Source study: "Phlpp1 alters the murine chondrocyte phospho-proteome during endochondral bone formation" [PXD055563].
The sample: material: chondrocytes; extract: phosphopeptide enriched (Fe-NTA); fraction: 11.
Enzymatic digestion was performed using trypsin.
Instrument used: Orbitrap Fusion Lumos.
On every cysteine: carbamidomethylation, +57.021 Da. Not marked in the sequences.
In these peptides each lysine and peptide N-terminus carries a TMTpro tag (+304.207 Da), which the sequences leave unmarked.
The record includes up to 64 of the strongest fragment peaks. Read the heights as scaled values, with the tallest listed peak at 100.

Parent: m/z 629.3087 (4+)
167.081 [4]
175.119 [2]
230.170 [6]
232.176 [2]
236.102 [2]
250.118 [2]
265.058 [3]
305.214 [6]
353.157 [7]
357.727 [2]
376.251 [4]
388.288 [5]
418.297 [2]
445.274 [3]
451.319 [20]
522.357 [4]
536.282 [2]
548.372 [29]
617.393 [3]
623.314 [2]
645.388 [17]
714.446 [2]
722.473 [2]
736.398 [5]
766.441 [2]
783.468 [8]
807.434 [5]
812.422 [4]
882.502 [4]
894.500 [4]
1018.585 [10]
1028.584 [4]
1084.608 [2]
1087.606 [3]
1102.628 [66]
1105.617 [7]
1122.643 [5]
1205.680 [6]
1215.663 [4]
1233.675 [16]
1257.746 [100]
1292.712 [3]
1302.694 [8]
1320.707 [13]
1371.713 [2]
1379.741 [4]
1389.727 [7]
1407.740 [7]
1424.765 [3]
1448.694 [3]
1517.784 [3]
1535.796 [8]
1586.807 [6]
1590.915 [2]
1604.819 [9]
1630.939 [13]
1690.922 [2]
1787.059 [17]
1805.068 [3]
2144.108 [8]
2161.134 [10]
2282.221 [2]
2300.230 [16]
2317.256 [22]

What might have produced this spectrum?
RETVVESQSSQS[Phospho]PS[Phospho]PK
Estimated confidence: 98%
Alternative assignments: nothing close

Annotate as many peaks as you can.
y(1) 451.319
y(2) 548.372
y(4) 812.422
b(5)(2+) 445.274
b(6) 1018.585
b(7) 1105.617
b(8) 1233.675
b(9) 1320.707
b(10) 1407.740
b(11) 1535.796
y(3)-H3PO4 617.393
y(4)-H3PO4 714.446
y(4)-H3PO4(2+) 357.727
b(7)-H2O 1087.606
b(8)-H2O 1215.663
b(9)-H2O 1302.694
b(10)-H2O 1389.727
b(11)-H2O 1517.784
b(12)-H3PO4 1604.819
a(8) 1205.680
a(9) 1292.712
a(10) 1379.741
cleaved tag 305.214

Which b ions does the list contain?
b5, b6, b7, b8, b9, b10 and b11.

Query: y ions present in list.
y1, y2 and y4.